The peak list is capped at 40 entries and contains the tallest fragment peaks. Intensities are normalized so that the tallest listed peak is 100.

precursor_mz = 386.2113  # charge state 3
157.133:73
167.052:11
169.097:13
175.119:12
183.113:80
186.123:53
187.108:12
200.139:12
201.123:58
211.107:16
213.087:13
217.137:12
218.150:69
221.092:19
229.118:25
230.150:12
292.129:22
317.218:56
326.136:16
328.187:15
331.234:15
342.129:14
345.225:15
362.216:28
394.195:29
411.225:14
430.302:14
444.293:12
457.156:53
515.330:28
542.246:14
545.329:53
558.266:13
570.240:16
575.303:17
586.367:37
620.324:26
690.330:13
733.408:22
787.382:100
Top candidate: ALGKPDEDIAK
Confidence: 99%
Lower-ranked matches: none found
PTMs: none | Calculated monoisotopic mass: 1155.6136 Da | Explained intensity: 42% | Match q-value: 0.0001 | Observed mass: 1155.612 Da | Order not shown by the fragments: A1-K4, E7-D8, A10-K11
Peak labels:
a2	157.13
y2-H2O	200.14
y2-NH3	201.12
y2	218.15
y3	331.23
int. PDE	342.13
y7++	394.20
int. PDED	457.16
int. PDEDI	570.24
y5	575.30
y6	690.33
y7	787.38

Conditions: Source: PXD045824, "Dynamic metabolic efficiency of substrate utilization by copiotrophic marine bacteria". Organisms in this study: Alteromonas macleodii and Ruegeria pomeroyi DSS-3. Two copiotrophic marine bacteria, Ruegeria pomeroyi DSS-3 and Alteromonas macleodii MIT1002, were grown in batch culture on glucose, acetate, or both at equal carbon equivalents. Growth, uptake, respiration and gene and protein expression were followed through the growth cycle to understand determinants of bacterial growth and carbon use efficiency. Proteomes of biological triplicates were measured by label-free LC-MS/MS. Conditions of this sample: strain: DSS-3; material: cells; medium: acetate. Protease: trypsin. The instrument used was Orbitrap Fusion.